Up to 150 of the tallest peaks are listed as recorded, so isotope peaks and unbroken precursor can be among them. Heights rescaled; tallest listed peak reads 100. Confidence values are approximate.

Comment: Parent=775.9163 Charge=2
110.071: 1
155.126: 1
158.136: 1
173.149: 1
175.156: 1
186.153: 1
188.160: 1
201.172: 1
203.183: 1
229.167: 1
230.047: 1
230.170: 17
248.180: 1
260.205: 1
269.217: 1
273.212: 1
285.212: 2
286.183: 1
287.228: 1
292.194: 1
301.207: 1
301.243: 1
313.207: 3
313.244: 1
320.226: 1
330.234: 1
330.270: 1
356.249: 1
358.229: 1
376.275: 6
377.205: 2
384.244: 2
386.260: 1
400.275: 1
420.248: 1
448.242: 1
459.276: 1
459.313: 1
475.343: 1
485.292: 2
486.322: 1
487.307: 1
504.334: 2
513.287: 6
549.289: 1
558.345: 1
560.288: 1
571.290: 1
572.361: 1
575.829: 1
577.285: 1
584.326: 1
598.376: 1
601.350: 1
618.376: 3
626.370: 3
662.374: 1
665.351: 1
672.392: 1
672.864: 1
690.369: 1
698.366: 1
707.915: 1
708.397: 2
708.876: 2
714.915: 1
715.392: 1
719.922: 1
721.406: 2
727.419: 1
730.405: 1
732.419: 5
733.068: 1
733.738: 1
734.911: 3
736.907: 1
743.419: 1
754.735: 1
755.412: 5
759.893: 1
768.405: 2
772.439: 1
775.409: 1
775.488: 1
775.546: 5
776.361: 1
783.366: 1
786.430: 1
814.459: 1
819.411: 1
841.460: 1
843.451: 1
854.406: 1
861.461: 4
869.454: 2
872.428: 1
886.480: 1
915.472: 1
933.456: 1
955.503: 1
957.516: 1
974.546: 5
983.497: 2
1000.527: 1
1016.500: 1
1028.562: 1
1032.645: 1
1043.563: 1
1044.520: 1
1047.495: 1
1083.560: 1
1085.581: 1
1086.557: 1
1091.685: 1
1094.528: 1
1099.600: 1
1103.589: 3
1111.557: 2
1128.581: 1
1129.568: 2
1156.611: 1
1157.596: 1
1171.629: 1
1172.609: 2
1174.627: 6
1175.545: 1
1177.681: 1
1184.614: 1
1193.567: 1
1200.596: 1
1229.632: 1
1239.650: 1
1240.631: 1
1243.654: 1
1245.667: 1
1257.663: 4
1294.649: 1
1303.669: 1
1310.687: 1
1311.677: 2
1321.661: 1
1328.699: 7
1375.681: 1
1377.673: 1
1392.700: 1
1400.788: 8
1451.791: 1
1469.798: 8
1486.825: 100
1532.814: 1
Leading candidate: [TMT6plex]-M[Oxidation]AELENNQK[TMT6plex] - 99%
Error: +0.3 ppm | Bonds covered: 8 of 8 | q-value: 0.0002 | Residues the ladder does not order: none
Ion assignments:
230.170	cleaved tag
376.275	y1
377.205	b1
384.244	b2-CH4SO
420.248	a2
448.242	b2
486.322	y2-H2O
487.307	y2-NH3
504.334	y2
513.287	b3-CH4SO
549.289	a3
577.285	b3
601.350	y3-NH3
618.376	y3
626.370	b4-CH4SO
662.374	a4
690.369	b4
715.392	y4-NH3
732.419	y4
755.412	b5-CH4SO
819.411	b5
843.451	y5-H2O
861.461	y5
869.454	b6-CH4SO
933.456	b6
957.516	y6-NH3
974.546	y6
983.497	b7-CH4SO
1047.495	b7
1085.581	y7-H2O
1086.557	y7-NH3
1103.589	y7
1111.557	b8-CH4SO
1156.611	y8-H2O
1157.596	y8-NH3
1174.627	y8
1175.545	b8

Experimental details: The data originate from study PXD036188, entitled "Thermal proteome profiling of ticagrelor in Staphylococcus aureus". The sample was prepared from Staphylococcus aureus. The sample: tmt mix: ticagrelor doses and temperatures (2D thermal proteome profiling). Proteins were subjected to digestion with trypsin. Instrument used: Q Exactive.